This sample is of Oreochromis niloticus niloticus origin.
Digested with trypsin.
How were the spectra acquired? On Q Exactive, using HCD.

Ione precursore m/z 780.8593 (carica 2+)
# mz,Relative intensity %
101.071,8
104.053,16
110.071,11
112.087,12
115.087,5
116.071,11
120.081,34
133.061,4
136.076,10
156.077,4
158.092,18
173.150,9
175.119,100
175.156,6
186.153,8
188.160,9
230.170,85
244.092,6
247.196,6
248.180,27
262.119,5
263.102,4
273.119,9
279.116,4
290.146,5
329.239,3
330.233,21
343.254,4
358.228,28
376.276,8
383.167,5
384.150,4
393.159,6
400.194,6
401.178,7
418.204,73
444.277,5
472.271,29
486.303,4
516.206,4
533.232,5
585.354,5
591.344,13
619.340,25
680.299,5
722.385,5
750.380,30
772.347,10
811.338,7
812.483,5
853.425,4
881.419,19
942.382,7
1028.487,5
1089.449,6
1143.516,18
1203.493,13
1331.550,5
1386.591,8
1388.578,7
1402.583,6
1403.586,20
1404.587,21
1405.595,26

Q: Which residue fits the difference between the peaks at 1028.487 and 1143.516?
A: Spacing 115.029 -> aspartate (D), residue mass 115.027.

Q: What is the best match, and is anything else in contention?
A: [TMT6plex]-QNFMMFDQDR
Assignment confidence: 0.99

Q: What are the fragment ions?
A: 175.119 is y1 +R; 290.146 is y2 +D; 418.204 is y3 +Q; 533.232 is y4 +D; 680.299 is y5 +F; 811.338 is y6 +M; 942.382 is y7 +M; 1089.449 is y8 +F; 1203.493 is y9 +N; 358.228 is b1 +[TMT6plex]-Q; 472.271 is b2 +N; 619.340 is b3 +F; 750.380 is b4 +M; 881.419 is b5 +M; 1028.487 is b6 +F; 1143.516 is b7 +D; 1386.591 is b9 +QD; 158.092 is y1-NH3; 273.119 is y2-NH3; 400.194 is y3-H2O; 401.178 is y3-NH3; 516.206 is y4-NH3; 330.233 is a1; 444.277 is a2; 591.344 is a3; 722.385 is a4; 853.425 is a5; 772.347 is prec-NH3 2+; 244.092 is int(DQ); 262.119 is int(NF); 263.102 is int(FD); 279.116 is int(FM); 393.159 is int(NFM); 101.071 is imm(Q); 104.053 is imm(M); 112.087 is imm(R-NH3); 120.081 is imm(F); 230.170 is intact tag

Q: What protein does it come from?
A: Grancalcin (GCA, I3KPH5), residues 140 to 149.